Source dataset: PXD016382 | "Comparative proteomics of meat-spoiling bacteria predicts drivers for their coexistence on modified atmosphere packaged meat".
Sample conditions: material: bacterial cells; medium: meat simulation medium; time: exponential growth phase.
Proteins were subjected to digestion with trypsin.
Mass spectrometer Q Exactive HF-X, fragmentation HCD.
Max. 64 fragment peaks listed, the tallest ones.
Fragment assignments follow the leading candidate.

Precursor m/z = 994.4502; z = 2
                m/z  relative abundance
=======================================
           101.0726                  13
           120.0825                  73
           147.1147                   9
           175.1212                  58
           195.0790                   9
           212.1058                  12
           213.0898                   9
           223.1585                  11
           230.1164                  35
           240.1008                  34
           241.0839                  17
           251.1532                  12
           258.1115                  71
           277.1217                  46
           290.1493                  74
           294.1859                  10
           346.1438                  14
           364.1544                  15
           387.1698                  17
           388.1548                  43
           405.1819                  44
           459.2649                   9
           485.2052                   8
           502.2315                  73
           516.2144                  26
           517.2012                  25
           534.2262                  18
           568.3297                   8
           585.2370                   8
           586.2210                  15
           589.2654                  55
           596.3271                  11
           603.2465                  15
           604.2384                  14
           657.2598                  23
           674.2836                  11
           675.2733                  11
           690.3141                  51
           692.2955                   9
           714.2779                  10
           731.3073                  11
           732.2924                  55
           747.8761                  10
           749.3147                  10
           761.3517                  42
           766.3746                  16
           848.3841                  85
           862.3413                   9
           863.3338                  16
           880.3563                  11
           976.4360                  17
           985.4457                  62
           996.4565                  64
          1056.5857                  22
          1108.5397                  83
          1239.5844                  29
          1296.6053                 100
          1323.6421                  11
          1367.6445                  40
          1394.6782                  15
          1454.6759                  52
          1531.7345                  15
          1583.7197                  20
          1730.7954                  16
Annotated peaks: 1296.6053 y12, 848.3841 y8, 1108.5397 y10, 290.1493 y2, 120.0825 immonium F, 502.2315 y4, 258.1115 b2, 985.4457 p-18^2, 175.1212 y1, 589.2654 y5, 732.2924 b7-17, 1454.6759 y14, 690.3141 y6, 277.1217 internal-EF, 405.1819 b3, 388.1548 b3-17, 761.3517 y7, 1367.6445 y13, 230.1164 a2, 240.1008 b2-18, 1239.5844 y11, 516.2144 b4-18, 517.2012 b4-17, 1583.7197 b15, 534.2262 b4, 387.1698 b3-18, 241.0839 b2-17, 1730.7954 y16, 863.3338 b8-17, 364.1544 internal-FES, 603.2465 b5-18, 346.1438 internal-FES-18, 604.2384 b5-17, 101.0726 a1, 674.2836 b6-18, 880.3563 b8, 731.3073 b7-18, 675.2733 b6-17, 749.3147 b7, 213.0898 internal-PD, 692.2955 b6, 485.2052 y4-17
Best candidate: QEFESAGMIFSATSPDDR, almost certain
PTMs: none
Precursor error: +11.5 ppm
Intensity explained: 82%
Backbone bonds with an ion: 15 of 17
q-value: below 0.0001
Protein match: CTP synthase (pyrG, A0A9Q3SX49)
Protein positions: 476-493
Taxon: Leuconostoc gasicomitatum
Observed mass: 1986.886 Da